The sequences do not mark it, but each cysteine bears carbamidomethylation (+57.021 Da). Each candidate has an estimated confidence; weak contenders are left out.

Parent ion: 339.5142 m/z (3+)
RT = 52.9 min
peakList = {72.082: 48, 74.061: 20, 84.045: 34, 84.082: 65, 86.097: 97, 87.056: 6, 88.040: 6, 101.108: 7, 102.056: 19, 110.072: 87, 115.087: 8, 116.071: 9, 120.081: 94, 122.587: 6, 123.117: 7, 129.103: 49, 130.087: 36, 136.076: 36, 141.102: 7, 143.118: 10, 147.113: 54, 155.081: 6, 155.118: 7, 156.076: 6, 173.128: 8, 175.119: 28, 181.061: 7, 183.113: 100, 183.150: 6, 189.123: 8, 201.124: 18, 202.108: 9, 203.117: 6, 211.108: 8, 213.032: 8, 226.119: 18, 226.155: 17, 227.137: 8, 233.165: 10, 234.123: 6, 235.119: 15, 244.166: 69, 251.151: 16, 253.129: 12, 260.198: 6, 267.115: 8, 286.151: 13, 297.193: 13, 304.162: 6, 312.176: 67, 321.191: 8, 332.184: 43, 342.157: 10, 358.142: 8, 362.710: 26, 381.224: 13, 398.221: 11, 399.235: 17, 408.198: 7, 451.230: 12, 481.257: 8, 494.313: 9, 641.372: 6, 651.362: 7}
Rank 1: EVM(+15.99)FLHPK, high
Modified residues: oxidation on M3 | Molecular formula: C47H73N11O12S | Calculated mass: 1015.5161 Da | Mass error: +4.6 ppm | Matched intensity: 59% | Bond coverage: 5 of 7 | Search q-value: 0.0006 | Source protein: Methylmalonyl-CoA epimerase, mitochondrial (mce-1, G5EEG4) | Location: 143-150
Ions assigned:
147.113: y1
74.061: y1(2+)
244.166: y2
122.587: y2(2+)
381.224: y3
494.313: y4
641.372: y5
321.191: y5(2+)
129.103: y1-18
130.087: y1-17
226.155: y2-18
227.137: y2-17
211.108: b2-18
358.142: b3-18
102.056: a1
201.124: a2
235.119: int(HP)
251.151: int(LH)
398.221: int(FLH)
408.198: int(M(+15.99)FL)
72.082: imm(V)
84.045: imm(E-18)
84.082: imm(K-17)
86.097: imm(L/I)
101.108: imm(K)
110.072: imm(H)
120.081: imm(F)

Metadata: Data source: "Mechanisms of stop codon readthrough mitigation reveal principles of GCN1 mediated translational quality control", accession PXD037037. Species in the dataset: Caenorhabditis elegans and Homo sapiens. Enzyme used for proteolysis: trypsin. Which instrument and fragmentation? Q Exactive HF and HCD.